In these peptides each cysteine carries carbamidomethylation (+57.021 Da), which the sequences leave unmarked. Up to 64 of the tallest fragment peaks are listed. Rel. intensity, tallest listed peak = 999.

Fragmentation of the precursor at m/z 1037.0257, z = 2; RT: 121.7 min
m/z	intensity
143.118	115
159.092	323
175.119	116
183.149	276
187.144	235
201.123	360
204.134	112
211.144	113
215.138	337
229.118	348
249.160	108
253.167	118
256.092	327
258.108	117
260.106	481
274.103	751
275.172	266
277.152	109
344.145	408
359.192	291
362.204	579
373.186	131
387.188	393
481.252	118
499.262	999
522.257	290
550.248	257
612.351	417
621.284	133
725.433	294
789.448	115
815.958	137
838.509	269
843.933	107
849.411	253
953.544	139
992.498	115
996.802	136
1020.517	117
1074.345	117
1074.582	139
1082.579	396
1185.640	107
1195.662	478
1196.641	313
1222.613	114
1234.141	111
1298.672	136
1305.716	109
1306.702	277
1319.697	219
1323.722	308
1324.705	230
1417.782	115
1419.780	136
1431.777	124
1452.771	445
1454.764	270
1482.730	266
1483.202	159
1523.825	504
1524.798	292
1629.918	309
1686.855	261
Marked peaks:
mz,ion
201.123,DL-CO internal
204.134,y2
229.118,DL internal
249.160,LY-CO internal
256.092,b3-H2O
258.108,EQ internal
274.103,b3
275.172,y3
277.152,LY internal
359.192,a4
362.204,y4
387.188,b4
481.252,y5-H2O
499.262,y5
522.257,a5
550.248,b5
612.351,y6
621.284,b6
725.433,y7
838.509,y8
843.933,y15^2+
953.544,y9
992.498,y18-H2O^2+
1082.579,y10
1195.662,y11
1305.716,y12-H2O
1306.702,y12-NH3
1323.722,y12
1452.771,y13
1523.825,y14
1686.855,y15
Match: ASDLYAEQLEDLLIHSAGK (prob. 99%)
Calculated monoisotopic mass: 2072.0426 Da; Error: -2.8 ppm; Matched intensity: 60%; Bond coverage: 15 of 18; Protein: Alanine--glyoxylate aminotransferase 2, mitochondrial (NEMVEDRAFT_v1g214753, A7SMZ4); Taxon: Nematostella vectensis; Neutral mass: 2072.037 Da

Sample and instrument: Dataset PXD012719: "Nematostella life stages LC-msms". Sampled organism(s): Nematostella vectensis. The peptides result from digestion with trypsin. Precursors were fragmented using HCD; instrument: Q Exactive.